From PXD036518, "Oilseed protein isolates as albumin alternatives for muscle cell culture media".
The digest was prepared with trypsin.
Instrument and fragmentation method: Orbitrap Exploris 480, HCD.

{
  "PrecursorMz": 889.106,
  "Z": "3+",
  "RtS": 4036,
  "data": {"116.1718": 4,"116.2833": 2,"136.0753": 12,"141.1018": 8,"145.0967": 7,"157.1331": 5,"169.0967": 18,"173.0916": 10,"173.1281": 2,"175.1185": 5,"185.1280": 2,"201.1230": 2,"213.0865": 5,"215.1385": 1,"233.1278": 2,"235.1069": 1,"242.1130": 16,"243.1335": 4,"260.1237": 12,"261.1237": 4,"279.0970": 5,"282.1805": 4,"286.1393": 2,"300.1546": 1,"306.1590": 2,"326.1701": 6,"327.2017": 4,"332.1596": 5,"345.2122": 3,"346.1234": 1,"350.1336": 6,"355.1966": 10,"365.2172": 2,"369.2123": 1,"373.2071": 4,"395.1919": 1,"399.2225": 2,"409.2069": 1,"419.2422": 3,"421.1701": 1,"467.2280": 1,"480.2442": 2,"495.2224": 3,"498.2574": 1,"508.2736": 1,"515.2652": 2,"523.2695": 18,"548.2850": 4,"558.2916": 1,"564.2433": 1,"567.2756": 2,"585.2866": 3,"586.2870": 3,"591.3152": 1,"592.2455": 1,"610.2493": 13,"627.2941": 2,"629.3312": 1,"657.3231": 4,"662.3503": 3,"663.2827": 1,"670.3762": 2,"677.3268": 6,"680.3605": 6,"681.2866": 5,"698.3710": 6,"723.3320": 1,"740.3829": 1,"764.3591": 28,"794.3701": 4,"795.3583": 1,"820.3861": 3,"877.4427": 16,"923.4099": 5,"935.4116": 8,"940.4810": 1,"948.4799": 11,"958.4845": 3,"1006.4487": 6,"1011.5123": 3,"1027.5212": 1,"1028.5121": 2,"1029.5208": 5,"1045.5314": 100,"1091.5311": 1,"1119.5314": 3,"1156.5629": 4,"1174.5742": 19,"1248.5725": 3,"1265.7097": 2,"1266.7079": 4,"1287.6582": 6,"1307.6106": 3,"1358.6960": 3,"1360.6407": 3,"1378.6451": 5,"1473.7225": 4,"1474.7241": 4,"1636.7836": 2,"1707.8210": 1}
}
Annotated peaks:
136.08 → imm. Y
141.10 → int PA-28
145.10 → a2
157.13 → int AL-28
169.10 → int PA
173.09 → b2
173.13 → int SL-28
175.12 → y1
185.13 → int AL
201.12 → int SL
213.09 → int PD
215.14 → int LE-28
233.13 → int PY-28
235.11 → int YA
242.11 → b3-18
243.13 → int LE
260.12 → b3
261.12 → int PY
279.10 → int YD
282.18 → int PAI
300.15 → int DAL
306.16 → y2
326.17 → int LPD
332.16 → int PYA
345.21 → a4
346.12 → int SEE
350.13 → int AYD
355.20 → b4-18
369.21 → int ASLP
373.21 → b4
419.24 → y3
421.17 → int AYDA
495.22 → int PYAY
498.26 → int PAISE
523.27 → y9^2+
548.29 → y4
567.28 → b6-18
585.29 → b6
586.29 → int PDLPY
610.25 → int PYAYD
627.29 → int PAISEE
657.32 → int PDLPYA
670.38 → a7
677.33 → y5
680.36 → b7-18
681.29 → int PYAYDA
698.37 → b7
764.36 → y6
877.44 → y7
940.48 → b9-18
948.48 → y8
958.48 → b9
1011.51 → b10-18
1027.52 → y9-18
1028.51 → y9-17
1029.52 → b10
1045.53 → y9
1156.56 → y10-18
1174.57 → y10
1287.66 → y11
1307.61 → b12
1358.70 → y12
1360.64 → b13-18
1378.65 → b13
1473.72 → y13
1474.72 → y13 iso1
1636.78 → y14
1707.82 → y15
Likeliest peptide: TASLPDLPYAYDALEPAISEEIMR
Match probability: 99%
Chemical formula: C119H185N27O40S
Calculated monoisotopic mass: 2664.2993 Da
Share of listed intensity explained: 86%
Bond coverage: 20 of 23
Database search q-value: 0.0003
Residues the ladder does not order: T1-A2, P5-D6, P8-Y9